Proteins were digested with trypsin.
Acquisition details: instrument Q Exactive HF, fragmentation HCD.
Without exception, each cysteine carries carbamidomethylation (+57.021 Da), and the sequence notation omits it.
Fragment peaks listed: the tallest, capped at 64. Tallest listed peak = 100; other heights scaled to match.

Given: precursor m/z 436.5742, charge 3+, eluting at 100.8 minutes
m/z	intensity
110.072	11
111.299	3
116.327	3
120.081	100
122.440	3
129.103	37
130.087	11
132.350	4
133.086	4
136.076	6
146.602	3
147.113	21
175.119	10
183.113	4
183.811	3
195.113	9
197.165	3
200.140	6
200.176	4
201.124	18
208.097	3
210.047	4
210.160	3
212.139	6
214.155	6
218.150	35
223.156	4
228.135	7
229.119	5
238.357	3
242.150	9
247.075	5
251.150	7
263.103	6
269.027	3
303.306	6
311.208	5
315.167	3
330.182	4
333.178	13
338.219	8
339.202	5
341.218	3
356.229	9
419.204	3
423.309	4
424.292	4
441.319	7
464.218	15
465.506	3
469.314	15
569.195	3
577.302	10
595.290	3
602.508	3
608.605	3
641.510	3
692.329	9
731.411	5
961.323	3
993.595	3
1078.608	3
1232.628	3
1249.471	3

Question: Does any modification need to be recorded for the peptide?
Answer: No, there is none to report.

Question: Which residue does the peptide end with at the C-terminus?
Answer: K, that is, lysine.

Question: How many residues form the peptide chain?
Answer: Length: 11 residues.

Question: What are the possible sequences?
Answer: KVQIFDLMDAK
Confidence: confident, 99%

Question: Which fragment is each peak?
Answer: 120.081 [immonium F], 129.103 [y1-H2O], 130.087 [y1-NH3], 147.113 [y1], 200.140 [y2-H2O], 200.176 [a2], 201.124 [y2-NH3], 210.160 [b2-H2O], 214.155 [int QI-CO], 218.150 [y2], 228.135 [int VQ], 229.119 [int DL], 242.150 [int QI], 247.075 [int MD], 263.103 [int FD], 315.167 [y3-H2O], 333.178 [y3], 338.219 [b3-H2O], 339.202 [b3-NH3], 341.218 [int VQI], 356.229 [b3], 441.319 [a4], 464.218 [y4], 469.314 [b4], 577.302 [y5], 692.329 [y6], 731.411 [b6]

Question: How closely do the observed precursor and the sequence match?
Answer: Using the theoretical m/z of 436.5724, one obtains an error of +4.0 ppm.